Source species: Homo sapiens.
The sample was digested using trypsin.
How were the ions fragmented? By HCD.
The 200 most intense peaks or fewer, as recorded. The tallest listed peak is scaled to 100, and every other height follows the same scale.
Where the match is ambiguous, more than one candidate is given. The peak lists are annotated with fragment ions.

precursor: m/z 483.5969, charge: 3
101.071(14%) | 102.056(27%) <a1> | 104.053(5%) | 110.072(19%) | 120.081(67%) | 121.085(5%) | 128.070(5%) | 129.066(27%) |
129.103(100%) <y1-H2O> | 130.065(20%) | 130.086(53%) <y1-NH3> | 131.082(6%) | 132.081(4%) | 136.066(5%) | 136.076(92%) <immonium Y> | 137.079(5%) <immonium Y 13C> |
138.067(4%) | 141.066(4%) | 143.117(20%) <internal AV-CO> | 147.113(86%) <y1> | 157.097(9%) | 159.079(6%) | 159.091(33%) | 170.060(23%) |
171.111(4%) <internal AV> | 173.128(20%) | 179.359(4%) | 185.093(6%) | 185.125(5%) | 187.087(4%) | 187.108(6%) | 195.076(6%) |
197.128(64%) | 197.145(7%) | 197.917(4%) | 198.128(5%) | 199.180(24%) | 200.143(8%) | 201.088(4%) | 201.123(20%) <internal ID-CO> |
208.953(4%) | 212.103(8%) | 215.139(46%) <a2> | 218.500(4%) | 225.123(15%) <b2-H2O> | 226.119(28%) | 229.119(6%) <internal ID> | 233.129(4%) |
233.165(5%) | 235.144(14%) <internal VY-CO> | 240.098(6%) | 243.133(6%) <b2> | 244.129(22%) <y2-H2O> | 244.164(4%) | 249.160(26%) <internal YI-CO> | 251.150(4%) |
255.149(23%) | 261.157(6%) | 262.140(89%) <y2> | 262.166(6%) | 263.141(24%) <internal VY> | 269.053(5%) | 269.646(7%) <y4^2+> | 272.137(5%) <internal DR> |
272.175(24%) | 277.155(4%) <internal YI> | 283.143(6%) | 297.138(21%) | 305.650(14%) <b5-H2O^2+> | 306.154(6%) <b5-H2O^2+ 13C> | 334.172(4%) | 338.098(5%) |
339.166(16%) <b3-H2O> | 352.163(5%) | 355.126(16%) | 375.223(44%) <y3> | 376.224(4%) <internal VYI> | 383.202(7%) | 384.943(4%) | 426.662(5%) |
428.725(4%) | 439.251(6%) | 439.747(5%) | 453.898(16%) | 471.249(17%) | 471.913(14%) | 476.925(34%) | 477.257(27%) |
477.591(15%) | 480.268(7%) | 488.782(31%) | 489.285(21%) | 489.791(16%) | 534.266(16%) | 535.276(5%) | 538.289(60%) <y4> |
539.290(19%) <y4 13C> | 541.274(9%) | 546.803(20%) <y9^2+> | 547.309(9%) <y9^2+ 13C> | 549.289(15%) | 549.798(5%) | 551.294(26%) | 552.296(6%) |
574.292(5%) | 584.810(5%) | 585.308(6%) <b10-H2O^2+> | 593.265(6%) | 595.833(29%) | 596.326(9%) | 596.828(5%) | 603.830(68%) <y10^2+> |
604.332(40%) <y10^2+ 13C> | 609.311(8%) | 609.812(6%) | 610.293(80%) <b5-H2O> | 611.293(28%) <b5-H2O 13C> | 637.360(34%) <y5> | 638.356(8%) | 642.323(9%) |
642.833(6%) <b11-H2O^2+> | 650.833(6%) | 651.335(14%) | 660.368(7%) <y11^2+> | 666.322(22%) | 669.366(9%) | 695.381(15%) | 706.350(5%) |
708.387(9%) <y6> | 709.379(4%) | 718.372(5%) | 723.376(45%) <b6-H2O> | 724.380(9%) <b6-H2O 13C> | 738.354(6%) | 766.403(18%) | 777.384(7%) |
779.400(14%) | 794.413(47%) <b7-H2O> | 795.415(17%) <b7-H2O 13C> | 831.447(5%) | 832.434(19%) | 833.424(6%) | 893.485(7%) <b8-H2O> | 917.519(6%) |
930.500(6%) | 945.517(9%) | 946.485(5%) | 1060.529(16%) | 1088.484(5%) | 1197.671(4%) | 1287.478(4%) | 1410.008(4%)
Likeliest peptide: ELNDRLAVYIDK
Match probability: 99%
Calculated monoisotopic mass: 1447.7671 Da
Precursor mass error: +1.2 ppm
Cleavages seen: 9 of 11
Source protein: Lamin-B1 (LMNB1, P20700)
Position in protein: 38-49
Organism: Homo sapiens